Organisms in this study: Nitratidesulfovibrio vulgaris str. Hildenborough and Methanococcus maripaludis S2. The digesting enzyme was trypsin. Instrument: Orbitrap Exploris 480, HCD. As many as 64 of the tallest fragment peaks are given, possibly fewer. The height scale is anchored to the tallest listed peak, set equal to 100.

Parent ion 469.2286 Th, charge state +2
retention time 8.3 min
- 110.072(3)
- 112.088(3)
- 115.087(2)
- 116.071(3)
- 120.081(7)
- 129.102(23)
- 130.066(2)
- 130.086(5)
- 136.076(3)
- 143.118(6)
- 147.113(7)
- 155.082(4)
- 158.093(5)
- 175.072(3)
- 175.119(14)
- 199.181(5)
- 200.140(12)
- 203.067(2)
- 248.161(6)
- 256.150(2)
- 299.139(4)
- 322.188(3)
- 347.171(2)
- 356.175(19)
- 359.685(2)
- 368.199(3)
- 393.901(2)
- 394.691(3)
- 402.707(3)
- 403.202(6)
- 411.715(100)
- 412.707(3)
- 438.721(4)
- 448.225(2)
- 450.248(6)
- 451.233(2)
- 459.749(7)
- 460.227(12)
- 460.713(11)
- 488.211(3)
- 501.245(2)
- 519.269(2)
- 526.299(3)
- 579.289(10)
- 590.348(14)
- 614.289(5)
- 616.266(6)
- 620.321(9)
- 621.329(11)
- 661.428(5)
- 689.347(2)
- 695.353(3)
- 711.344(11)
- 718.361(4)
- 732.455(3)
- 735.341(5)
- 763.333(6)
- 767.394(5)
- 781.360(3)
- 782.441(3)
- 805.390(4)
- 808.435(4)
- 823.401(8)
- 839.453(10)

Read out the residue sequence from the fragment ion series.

Precursor at m/z 469.2286 and 2+, hence neutral mass 936.443 Da.

With water plus a proton (19.018) as the starting point, the y ladder from the C-terminus reads:
y1 175.119: +156.101 = R
y2 322.188: +147.069 = F
y3 450.248: +128.060 = Q
y4 579.289: +129.041 = E
The gap from the last y ion to the whole peptide (MH+) is 358.16, which corresponds to unidentified residues

Here is the b series, read from the N-terminus and starting from a proton (1.007):
b2 203.067: +202.060 = possibly A + M, or C + V, or D + S
b4 488.211: +285.144 = possibly E + R, or V + W
b5 616.266: +128.055 = Q
b6 763.333: +147.067 = F
From the last b ion to the whole peptide (MH+ - H2O): 156.11 = R

The complement of y 579.289 lies 156.10 from b 203.067: R

That gives (202.060 Da)REQFR; these steps do not settle the rest.

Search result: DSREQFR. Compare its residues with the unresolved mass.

The gap of 202.060 is DS, calculated 202.059.
The whole peptide comes to 936.441 Da, against 936.443 measured.

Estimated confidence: secure
Peak annotations:
175.119 → y1
322.188 → y2
450.248 → y3
579.289 → y4
368.199 → y5^2
411.715 → y6^2
203.067 → b2
488.211 → b4
616.266 → b5
763.333 → b6
158.093 → y1-17
718.361 → y5-17
359.685 → y5-17^2
805.390 → y6-17
402.707 → y6-18^2
403.202 → y6-17^2
175.072 → a2
735.341 → a6
460.227 → precursor-18^2
460.713 → precursor-17^2
501.245 → int(SREQ)
112.088 → R-17 immonium
120.081 → F immonium